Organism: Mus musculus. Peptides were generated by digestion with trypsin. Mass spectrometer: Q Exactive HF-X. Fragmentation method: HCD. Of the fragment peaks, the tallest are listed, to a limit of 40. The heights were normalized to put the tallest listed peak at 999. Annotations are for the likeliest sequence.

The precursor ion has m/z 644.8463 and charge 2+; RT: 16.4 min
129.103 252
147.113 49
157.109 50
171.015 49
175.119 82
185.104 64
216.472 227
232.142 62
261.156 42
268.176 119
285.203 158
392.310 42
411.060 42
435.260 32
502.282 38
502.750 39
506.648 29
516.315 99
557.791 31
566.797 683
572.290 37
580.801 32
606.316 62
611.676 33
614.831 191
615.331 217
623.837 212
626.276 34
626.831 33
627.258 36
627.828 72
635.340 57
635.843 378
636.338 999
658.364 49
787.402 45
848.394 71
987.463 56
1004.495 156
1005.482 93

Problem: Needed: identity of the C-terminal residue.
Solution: R = arginine.

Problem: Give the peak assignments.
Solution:
- y1 +R, 175.119
- y2 +G, 232.142
- y4 +NR, 502.282
- y8, 1004.495
- y8^2, 502.750
- y9^2 +R, 580.801
- b2 +KR, 285.203
- b5 +PFE, 658.364
- b6 +E, 787.402
- b9^2 +NRG, 557.791
- y1-H2O, 157.109
- y8-NH3, 987.463
- y9-NH3^2, 572.290
- b2-NH3, 268.176
- p-H2O^2, 635.843
- p-NH3^2, 636.338

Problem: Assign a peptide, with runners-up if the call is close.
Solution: KRPFEENRGR
Probability: 0.99
Other contenders: none

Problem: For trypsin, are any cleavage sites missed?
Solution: 2 (after K1 and R8).